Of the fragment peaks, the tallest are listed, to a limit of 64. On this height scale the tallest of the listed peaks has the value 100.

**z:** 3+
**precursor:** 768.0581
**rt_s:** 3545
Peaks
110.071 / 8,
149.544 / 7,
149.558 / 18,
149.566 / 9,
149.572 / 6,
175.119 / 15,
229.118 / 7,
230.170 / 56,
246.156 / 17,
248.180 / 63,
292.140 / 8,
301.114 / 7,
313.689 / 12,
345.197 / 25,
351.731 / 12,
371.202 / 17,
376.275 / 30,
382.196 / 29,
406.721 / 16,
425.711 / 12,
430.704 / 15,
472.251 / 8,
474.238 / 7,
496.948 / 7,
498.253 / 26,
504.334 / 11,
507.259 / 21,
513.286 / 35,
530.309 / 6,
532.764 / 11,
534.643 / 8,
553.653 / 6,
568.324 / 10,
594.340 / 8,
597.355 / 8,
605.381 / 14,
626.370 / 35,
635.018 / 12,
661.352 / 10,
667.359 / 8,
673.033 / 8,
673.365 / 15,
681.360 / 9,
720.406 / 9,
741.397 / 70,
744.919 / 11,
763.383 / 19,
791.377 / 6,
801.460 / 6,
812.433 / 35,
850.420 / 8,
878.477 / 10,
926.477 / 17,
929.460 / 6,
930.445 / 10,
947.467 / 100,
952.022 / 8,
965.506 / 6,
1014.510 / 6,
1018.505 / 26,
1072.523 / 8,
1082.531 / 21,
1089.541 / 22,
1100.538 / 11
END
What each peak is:
mz,ion
175.119,y1 +R
246.156,y2 +A
472.251,y4 +PE
763.383,y6 +PH(+57.02)
382.196,y6 2+
850.420,y7 +S
425.711,y7 2+
947.467,y8 +P
474.238,y8 2+
1018.505,y9 +A
1089.541,y10 +A
345.197,b1 +(+229.16)-D
513.286,b3 +PA
626.370,b4 +L
741.397,b5 +D
812.433,b6 +A
926.477,b7 +N
1100.538,b9 +SS
929.460,y8-H2O
930.445,y8-NH3
1072.523,y10-NH3
1082.531,b9-H2O
229.118,LD internal
292.140,PH(+57.02) internal
301.114,DAN internal
110.071,imm(H)
230.170,intact tag
Peptide matches:
1) (+229.16)-DPALDANSSLAAPSPH(+57.02)PEAR, probability 0.75
Measured neutral mass: 2301.152 Da

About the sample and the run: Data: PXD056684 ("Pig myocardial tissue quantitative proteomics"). Species sampled: Sus scrofa domesticus. The digest was prepared with trypsin. Instrument used: Orbitrap Fusion. Fragmentation used: HCD.